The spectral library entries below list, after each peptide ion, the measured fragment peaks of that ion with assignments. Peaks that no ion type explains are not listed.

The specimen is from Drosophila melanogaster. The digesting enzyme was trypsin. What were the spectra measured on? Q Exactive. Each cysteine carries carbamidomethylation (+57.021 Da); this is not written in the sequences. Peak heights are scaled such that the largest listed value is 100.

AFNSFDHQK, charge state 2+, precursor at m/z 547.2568
191.118 100 "a2"
120.081 84 "immonium F"
875.400 40 "y7"
219.113 27 "b2"
761.357 26 "y6"
412.229 19 "y3"
858.376 15 "y7-17"
674.326 14 "y5"
129.102 12 "y1-18"
87.056 11 "immonium N"
527.257 11 "y4"
84.081 10 "immonium K-17"
438.203 10 "y7^2"
147.113 9 "y1"
262.118 8 "int(FN)"
275.171 8 "y2"
511.739 8 "y8^2"
258.145 8 "y2-17"
503.227 7 "y8-17^2"
110.071 7 "immonium H"
257.159 6 "y2-18"
429.693 6 "y7-17^2"
333.157 5 "b3"
Match confidence: secure